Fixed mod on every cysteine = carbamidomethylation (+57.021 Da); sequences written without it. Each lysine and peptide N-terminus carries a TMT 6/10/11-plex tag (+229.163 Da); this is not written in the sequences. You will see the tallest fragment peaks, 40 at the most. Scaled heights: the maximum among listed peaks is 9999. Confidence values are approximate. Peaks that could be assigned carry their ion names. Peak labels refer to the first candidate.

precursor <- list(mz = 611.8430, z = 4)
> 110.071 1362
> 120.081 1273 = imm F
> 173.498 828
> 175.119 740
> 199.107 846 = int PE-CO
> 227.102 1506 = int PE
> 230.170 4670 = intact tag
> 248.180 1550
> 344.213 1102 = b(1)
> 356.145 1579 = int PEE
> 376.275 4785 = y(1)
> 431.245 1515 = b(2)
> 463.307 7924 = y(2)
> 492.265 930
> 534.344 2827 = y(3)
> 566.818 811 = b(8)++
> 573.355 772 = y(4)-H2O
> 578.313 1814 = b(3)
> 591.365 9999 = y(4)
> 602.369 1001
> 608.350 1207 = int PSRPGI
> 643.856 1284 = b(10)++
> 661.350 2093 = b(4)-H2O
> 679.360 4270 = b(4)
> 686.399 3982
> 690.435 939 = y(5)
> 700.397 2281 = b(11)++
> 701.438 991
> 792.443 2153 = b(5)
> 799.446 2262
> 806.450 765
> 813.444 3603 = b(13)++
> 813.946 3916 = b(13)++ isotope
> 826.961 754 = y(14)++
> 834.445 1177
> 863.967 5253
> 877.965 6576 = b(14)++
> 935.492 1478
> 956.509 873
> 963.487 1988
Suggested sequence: NSFTIPSRPGIPEEVGASK (99%)
Modified residues: only the fixed ones
Molecular formula: C103[13C]8H180N26[15N]2O33
Error: -2.0 ppm
Explained intensity: 74%
Bonds covered: 14 of 18
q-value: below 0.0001
Order not fixed by the main ion series: P6-R8, P9-G10, P12-E13

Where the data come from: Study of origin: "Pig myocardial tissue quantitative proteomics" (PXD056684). Organism: Sus scrofa domesticus. Sample details: strain: Large White; material: myocardial tissue. Proteins were cut into peptides with trypsin. Setup: Orbitrap Fusion, HCD.